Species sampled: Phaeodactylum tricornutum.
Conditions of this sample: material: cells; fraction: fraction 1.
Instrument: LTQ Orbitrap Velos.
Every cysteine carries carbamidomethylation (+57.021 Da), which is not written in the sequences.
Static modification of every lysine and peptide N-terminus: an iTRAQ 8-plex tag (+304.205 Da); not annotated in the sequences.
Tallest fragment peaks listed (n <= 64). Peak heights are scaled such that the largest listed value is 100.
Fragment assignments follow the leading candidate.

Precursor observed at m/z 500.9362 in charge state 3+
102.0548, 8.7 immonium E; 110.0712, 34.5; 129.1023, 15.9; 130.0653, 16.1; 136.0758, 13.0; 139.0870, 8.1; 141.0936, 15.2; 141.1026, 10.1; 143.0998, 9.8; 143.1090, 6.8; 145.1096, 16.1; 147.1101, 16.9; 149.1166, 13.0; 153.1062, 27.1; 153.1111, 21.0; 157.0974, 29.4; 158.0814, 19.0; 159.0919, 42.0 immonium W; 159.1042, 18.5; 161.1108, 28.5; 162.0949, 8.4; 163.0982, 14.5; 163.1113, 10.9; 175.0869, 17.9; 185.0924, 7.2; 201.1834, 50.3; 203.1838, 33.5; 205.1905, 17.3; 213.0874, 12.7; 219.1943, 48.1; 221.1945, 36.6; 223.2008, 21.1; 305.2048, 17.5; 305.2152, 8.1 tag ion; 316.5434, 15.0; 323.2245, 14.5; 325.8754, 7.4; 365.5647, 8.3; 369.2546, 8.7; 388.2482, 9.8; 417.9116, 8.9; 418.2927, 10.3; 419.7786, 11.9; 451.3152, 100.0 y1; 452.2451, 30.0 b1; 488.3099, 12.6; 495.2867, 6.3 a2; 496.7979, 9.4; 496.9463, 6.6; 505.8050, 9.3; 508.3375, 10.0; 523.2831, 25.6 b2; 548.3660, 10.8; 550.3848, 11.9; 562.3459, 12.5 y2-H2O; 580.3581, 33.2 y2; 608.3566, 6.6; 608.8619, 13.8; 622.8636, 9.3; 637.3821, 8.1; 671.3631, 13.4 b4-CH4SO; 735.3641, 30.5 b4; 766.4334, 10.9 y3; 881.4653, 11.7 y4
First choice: M[Oxidation]APDWEK
ID confidence: 99%
Modified residues: oxidation on M1 | Monoisotopic mass: 1499.7904 Da | Error: -2.4 ppm | Order not fixed by the main ion series: none